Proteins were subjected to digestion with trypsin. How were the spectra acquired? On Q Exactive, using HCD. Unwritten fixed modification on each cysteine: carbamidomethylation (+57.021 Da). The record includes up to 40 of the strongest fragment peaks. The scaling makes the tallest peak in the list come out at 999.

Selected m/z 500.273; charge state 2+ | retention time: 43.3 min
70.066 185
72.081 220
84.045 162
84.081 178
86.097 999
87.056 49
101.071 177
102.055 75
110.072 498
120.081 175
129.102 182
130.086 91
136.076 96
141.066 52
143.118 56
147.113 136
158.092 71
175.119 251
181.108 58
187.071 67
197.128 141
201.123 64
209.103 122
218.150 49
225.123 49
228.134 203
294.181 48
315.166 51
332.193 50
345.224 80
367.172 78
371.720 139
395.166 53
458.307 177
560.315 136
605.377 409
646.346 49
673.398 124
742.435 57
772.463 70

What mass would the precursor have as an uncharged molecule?
998.531 Da, calculated as (m/z − 1.00728) × 2.

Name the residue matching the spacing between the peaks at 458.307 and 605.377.
The two peaks differ by 147.070; this matches phenylalanine (F), residue mass 147.068.

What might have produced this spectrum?
- ADAHFIGIR (0.99)

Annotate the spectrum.
86.097 -> immonium L/I; 110.072 -> immonium H; 120.081 -> immonium F; 158.092 -> y1-NH3+; 175.119 -> y1+; 181.108 -> AH-CO internal; 187.071 -> b2+; 209.103 -> AH internal; 345.224 -> y3+; 367.172 -> a4+; 371.720 -> y6++; 395.166 -> b4+; 458.307 -> y4+; 605.377 -> y5+; 742.435 -> y6+

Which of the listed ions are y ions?
y1, y3, y4, y5 and y6.

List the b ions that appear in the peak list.
b2 and b4.

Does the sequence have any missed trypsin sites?
Zero.